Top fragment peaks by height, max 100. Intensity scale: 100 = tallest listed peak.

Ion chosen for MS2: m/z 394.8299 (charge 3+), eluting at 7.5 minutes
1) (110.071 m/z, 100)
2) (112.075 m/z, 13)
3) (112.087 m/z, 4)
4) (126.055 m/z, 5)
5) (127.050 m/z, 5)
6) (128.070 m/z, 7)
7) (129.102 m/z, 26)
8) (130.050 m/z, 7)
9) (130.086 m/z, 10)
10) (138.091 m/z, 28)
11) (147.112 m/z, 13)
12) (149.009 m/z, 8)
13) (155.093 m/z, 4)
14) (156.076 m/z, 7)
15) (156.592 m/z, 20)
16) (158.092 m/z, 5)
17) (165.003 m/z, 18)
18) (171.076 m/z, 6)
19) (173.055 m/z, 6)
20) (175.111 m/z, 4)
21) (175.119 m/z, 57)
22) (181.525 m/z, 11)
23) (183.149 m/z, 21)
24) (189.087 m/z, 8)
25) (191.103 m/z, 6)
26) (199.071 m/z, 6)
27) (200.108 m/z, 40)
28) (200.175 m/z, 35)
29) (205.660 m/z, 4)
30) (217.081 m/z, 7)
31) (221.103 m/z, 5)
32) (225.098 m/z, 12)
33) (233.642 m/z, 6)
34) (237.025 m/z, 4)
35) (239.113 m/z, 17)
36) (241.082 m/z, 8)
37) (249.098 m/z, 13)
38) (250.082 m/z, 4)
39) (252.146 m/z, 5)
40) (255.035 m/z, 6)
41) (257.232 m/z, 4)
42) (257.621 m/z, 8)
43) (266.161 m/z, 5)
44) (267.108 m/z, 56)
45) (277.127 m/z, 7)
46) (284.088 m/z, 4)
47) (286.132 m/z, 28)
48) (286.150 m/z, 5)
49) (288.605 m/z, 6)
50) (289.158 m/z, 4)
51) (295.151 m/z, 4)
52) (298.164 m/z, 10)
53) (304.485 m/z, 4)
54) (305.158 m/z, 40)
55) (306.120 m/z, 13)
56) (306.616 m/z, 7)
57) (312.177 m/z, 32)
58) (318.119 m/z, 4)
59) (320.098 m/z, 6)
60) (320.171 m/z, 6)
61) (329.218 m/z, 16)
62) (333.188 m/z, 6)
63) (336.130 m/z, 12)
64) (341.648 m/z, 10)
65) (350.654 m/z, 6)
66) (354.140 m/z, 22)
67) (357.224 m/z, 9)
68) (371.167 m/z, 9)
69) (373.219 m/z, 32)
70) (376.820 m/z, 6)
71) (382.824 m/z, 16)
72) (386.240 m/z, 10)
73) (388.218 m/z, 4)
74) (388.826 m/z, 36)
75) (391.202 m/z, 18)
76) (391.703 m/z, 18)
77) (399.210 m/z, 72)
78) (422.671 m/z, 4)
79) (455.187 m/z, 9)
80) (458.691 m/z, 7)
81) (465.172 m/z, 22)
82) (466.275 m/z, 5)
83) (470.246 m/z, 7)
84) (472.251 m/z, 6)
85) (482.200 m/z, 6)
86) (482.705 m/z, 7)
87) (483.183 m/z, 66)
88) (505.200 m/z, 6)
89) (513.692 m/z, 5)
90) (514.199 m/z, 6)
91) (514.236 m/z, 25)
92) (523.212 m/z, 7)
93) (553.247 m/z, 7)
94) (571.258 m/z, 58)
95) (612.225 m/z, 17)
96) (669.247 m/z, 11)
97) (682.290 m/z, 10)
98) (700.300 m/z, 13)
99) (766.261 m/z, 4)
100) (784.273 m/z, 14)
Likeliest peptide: HESEEGDSHR (secure, 99%)
Mods: none | Chemical formula: C45H67N17O21 | Intensity explained: 60% | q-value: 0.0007 | Protein match: Pre-mRNA 3'-end-processing factor FIP1 (FIP1L1, Q6UN15) | Organism: Homo sapiens | Neutral mass: 1181.468 Da | Order not fixed by the main ion series: none
Ion assignments:
m/z 110.071: imm. H
m/z 399.210: y3
m/z 483.183: b4
m/z 571.258: y5
m/z 175.119: y1
m/z 267.108: b2
m/z 200.108: y3(2+)
m/z 388.826: p-H2O(3+)
m/z 312.177: y2
m/z 286.132: y5(2+)
m/z 514.236: y4
m/z 354.140: b3
m/z 465.172: b4-H2O
m/z 156.592: y2(2+)
m/z 239.113: a2
m/z 612.225: b5
m/z 784.273: b7
m/z 700.300: y6
m/z 249.098: b2-H2O
m/z 225.098: internal SH
m/z 336.130: b3-H2O
m/z 669.247: b6
m/z 341.648: y6-H2O(2+)
m/z 682.290: y6-H2O
m/z 455.187: a4
m/z 257.621: y4(2+)
m/z 189.087: internal ES-CO
m/z 458.691: y8(2+)
m/z 277.127: y5-H2O(2+)
m/z 553.247: y5-H2O
m/z 306.616: b5(2+)
m/z 523.212: y9(2+)
m/z 217.081: internal ES
m/z 173.055: internal GD
m/z 350.654: y6(2+)
m/z 191.103: y3-H2O(2+)
m/z 199.071: internal ES-H2O
m/z 158.092: y1-NH3
m/z 112.087: imm. R-NH3
m/z 766.261: b7-H2O
m/z 295.151: y2-NH3

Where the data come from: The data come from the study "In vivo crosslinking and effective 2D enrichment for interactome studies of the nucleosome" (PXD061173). Sample species: Homo sapiens. Sample conditions: strain: K562; material: whole cells; treatment: in vivo crosslinking with DSBSO; dose: 2 mM DSBSO; extract: DBCO bead affinity enrichment of crosslinked peptides, size exclusion fractionation; fraction: SEC fraction 9. The digest was prepared with trypsin. The fragmentation method was HCD, and the measurements were made on Orbitrap Eclipse.